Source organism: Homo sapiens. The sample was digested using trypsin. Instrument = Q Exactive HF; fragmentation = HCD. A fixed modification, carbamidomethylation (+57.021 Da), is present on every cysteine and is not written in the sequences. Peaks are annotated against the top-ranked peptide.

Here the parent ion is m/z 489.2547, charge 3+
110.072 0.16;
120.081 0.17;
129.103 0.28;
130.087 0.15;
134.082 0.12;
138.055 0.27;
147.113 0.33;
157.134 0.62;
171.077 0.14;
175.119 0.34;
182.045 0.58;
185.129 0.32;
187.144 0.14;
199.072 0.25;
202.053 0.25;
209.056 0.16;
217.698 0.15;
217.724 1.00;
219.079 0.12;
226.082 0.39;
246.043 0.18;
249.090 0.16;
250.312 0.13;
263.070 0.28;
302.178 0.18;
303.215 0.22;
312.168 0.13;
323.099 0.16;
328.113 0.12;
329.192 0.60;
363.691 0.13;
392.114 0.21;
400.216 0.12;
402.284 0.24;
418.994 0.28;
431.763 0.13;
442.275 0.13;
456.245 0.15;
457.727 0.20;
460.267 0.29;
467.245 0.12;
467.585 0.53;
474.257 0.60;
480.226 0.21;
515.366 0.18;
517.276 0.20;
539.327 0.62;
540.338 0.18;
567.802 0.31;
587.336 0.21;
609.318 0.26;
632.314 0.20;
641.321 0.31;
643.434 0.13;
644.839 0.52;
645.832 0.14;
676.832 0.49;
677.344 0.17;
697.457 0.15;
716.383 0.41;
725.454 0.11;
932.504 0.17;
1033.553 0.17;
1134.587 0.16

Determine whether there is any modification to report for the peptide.
Yes - oxidation on M3.

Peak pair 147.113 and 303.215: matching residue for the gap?
The match is arginine (R): gap 156.102, residue mass 156.101.

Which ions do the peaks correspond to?
129.103 y1-H2O, 130.087 y1-NH3, 147.113 y1, 157.134 a2, 185.129 b2, 303.215 y2, 402.284 y3, 515.366 y4, 517.276 y8^2, 567.802 y9^2, 609.318 y10-CH4SO^2, 632.314 y10-H2O^2, 641.321 y10^2, 643.434 y5, 644.839 y11-CH4SO^2, 676.832 y11^2, 932.504 y7, 1033.553 y8, 1134.587 y9

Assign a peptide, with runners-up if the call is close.
* IAM(ox)TTCEQIVRK [99%]

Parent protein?
CCR4-NOT transcription complex subunit 1 (CNOT1, A5YKK6), residues 1415 to 1426.

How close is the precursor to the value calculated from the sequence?
Against the calculated m/z of 489.2549, the error is -0.4 ppm.

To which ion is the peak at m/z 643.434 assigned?
At m/z 643.434 the ion is y5, which denotes the last 5 residues (QIVRK), charge 1+.